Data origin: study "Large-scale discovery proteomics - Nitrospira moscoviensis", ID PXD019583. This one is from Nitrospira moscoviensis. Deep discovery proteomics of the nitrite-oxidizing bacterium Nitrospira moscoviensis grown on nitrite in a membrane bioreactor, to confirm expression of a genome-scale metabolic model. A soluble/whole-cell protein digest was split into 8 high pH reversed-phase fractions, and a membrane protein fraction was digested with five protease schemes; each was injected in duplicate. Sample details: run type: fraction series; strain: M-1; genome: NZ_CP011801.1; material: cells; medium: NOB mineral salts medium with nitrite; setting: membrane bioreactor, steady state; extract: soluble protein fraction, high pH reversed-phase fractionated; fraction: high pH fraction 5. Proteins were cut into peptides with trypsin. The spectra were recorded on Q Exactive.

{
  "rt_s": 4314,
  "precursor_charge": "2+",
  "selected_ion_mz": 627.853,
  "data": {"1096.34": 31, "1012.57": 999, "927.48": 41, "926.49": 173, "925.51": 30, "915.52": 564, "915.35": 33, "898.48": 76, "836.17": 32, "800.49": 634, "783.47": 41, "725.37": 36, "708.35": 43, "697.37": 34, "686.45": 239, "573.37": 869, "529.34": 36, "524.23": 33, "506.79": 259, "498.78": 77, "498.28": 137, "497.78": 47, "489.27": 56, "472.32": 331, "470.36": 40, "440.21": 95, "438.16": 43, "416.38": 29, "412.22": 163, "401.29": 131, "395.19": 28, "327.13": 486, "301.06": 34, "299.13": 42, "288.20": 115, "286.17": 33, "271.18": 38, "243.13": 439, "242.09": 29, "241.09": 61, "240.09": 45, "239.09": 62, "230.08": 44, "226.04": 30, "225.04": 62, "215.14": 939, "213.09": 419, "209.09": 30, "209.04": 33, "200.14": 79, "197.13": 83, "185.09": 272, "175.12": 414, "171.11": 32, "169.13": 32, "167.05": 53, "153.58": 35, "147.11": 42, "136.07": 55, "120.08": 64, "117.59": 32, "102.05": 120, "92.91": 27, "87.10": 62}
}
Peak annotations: 102.05: Imm-E, 175.12: y1, 185.09: internal PD-CO, 213.09: internal PD, 215.14: a2, 230.08: internal DN, 243.13: b2, 271.18: y2-NH3, 286.17: internal LTA, 288.20: y2, 327.13: internal PDN, 401.29: y3, 440.21: internal PDNL, 472.32: y4, 497.78: y9-H2O++, 506.79: y9++, 573.37: y5, 686.45: y6, 783.47: y7-NH3, 800.49: y7, 915.52: y8, 1012.57: y9
Top hit: IEPDNLTALIR (very high, 99%)
Mods: none; Molecular formula: C55H95N15O18; Monoisotopic mass: 1253.6980 Da; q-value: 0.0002; Residues the ladder does not order: I1-E2